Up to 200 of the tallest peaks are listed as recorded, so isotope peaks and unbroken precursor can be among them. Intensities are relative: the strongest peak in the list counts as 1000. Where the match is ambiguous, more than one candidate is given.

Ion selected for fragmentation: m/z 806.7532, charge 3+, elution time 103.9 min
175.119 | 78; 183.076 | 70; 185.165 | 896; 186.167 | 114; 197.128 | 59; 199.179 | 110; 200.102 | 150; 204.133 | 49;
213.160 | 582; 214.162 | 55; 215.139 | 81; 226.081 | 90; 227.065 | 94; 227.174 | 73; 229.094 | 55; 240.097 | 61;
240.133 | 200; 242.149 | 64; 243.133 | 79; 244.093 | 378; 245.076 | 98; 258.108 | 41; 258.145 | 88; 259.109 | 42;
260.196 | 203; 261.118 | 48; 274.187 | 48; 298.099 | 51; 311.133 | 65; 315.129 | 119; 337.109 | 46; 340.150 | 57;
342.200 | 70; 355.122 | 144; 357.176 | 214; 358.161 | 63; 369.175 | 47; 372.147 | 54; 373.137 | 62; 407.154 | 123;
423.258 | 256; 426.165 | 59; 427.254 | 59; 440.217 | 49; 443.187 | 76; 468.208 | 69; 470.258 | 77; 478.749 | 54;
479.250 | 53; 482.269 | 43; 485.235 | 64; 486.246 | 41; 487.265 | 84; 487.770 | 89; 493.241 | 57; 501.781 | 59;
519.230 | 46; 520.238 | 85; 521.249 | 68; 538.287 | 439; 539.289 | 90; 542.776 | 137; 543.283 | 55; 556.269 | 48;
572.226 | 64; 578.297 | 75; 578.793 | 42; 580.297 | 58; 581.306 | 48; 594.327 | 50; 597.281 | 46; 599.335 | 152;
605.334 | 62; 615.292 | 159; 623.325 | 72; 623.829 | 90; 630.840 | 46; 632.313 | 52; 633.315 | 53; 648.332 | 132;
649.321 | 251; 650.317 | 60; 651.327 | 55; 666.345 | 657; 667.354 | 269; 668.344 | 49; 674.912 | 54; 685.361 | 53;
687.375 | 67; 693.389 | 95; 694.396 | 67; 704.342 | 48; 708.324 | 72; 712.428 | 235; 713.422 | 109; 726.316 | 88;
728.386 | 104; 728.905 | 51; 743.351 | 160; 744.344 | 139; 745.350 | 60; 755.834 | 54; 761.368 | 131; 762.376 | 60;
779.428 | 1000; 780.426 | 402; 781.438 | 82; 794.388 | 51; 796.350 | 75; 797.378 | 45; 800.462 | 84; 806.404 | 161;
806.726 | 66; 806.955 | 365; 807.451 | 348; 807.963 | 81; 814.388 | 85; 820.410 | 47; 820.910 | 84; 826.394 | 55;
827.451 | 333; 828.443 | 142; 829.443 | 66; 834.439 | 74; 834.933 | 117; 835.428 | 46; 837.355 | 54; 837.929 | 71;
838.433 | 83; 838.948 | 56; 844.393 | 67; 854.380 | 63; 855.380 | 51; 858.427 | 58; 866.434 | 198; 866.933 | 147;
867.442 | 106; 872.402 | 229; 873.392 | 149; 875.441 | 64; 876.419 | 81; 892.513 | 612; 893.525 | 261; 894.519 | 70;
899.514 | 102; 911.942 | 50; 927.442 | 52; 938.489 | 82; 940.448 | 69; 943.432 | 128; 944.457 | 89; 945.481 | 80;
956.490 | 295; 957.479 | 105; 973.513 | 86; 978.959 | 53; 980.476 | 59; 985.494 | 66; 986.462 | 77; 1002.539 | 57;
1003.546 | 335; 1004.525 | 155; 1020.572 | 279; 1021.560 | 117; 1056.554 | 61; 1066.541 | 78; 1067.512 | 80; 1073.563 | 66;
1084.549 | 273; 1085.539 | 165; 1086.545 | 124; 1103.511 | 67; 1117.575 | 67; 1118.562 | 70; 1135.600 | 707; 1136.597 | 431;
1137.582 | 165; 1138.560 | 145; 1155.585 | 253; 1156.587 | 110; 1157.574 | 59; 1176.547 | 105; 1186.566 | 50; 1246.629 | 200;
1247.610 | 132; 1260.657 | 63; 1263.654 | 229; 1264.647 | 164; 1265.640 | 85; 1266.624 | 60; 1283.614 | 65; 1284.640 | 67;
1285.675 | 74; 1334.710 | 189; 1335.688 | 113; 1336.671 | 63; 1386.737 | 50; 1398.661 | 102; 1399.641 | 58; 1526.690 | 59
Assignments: 779.428: y6+; 185.165: a2+; 1135.600: y9+; 666.345: y5+; 892.513: y7+; 213.160: b2+; 538.287: y4+; 1136.597: y9+ 13C; 780.426: y6+ 13C; 244.093: internal QD; 1003.546: y8-NH3+; 827.451: b7+; 956.490: b8+; 1020.572: y8+; 1084.549: b9+; 667.354: y5+ 13C; 423.258: y3+; 1155.585: b10+; 649.321: y5-NH3+; 712.428: b6+; 1263.654: y10+; 357.176: internal DQL; 260.196: y2+; 240.133: internal EK-H2O; 1246.629: y10-NH3+; 1137.582: b10-H2O+; 1264.647: y10+ 13C; 599.335: b5+; 200.102: internal QA; 1138.560: b10-NH3+; 355.122: internal DEQ-H2O; 542.776: b9++; 648.332: y5-H2O+; 407.154: internal QDY; 315.129: internal AQD; 186.167: a2+ 13C; 199.179: internal LI-CO; 1156.587: b10+ 13C; 1398.661: b12+; 245.076: internal DE; 227.065: internal DE-H2O; 539.289: y4+ 13C; 623.829: y10-H2O++ 13C; 258.145: internal EK; 520.238: internal IQDY; 1265.640: y10+ 13C2; 820.910: b14++ 13C; 938.489: b8-H2O+; 215.139: internal IE-CO; 1067.512: b9-NH3+; 243.133: internal IE; 1066.541: b9-H2O+; 470.258: internal DQLI; 443.187: internal QAQD; 578.297: b10++; 227.174: internal LI; 623.325: y10-H2O++; 342.200: b3+; 1118.562: y9-NH3+; 1117.575: y9-H2O+; 242.149: internal QL; 485.235: internal QDQL; 358.161: internal ELD; 373.137: internal DEQ; 240.097: internal EQ-H2O; 1056.554: a9+; 1266.624: b11-NH3+; 501.781: y8-H2O++; 340.150: internal ELD-H2O; 543.283: b9++ 13C; 214.162: b2+ 13C; 478.749: b8++; 633.315: b11-H2O++; 479.250: b8++ 13C; 820.410: b14++; 258.108: internal EQ
Leading candidate: VIEKELDEQAQDQLIQDYLK, very strong, 99%
Modified residues: none | Theoretical neutral mass: 2417.2326 Da | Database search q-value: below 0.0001 | Measured neutral mass: 2417.238 Da | Order not shown by the fragments: V1-I2, K4-E5, L19-K20

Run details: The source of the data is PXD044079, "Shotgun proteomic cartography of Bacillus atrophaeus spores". The sample analysed here came from Bacillus atrophaeus ATCC 9372. The sample: strain: ATCC 9372; material: spores; extract: SDS-PAGE single band, trypsin digest. Peptides were produced with trypsin as the protease. Note that the instrument was Q Exactive HF.